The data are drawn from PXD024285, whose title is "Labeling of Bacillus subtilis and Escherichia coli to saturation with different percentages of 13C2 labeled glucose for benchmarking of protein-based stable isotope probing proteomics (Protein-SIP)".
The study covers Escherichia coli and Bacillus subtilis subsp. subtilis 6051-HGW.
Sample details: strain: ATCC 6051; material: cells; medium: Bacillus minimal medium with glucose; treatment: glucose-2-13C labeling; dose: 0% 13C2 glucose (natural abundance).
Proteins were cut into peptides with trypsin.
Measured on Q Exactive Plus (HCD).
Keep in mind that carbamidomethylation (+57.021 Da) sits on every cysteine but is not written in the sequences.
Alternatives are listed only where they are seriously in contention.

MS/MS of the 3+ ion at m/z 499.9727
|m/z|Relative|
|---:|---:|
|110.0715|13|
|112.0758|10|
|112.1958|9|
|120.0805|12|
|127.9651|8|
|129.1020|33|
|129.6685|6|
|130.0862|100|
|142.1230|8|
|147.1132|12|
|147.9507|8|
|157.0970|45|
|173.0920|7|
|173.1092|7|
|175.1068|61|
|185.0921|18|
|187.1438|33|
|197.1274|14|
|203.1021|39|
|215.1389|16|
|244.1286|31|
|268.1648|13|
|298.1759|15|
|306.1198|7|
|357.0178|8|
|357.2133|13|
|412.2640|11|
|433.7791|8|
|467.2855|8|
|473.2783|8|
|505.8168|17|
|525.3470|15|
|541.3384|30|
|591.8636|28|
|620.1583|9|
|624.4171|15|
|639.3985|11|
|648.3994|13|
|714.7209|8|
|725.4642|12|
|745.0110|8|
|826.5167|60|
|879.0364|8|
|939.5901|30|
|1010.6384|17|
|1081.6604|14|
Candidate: TTLTAAITTVLHKK
Confidence: high, 99%
Modified residues: none; Theoretical neutral mass: 1496.8926 Da; Error: +2.4 ppm; Protein's organism: Bacillus subtilis; Neutral mass: 1496.896 Da; Order taken from the database: H12-K13
Annotation: 110.0715 (imm. H); 129.1020 (y1-18); 130.0862 (y1-17); 147.1132 (y1); 173.0920 (int. TA); 175.1068 (a2); 185.0921 (b2-18); 187.1438 (int. TL-28); 197.1274 (int. TL-18); 203.1021 (b2); 215.1389 (int. TL); 244.1286 (int. TAA); 298.1759 (b3-18); 357.2133 (int. LTAA); 412.2640 (y3); 505.8168 (y9(2+)); 525.3470 (y4); 541.3384 (y10(2+)); 591.8636 (y11(2+)); 624.4171 (y5); 639.3985 (y12-18(2+)); 648.3994 (y12(2+)); 725.4642 (y6); 826.5167 (y7); 939.5901 (y8); 1010.6384 (y9); 1081.6604 (y10)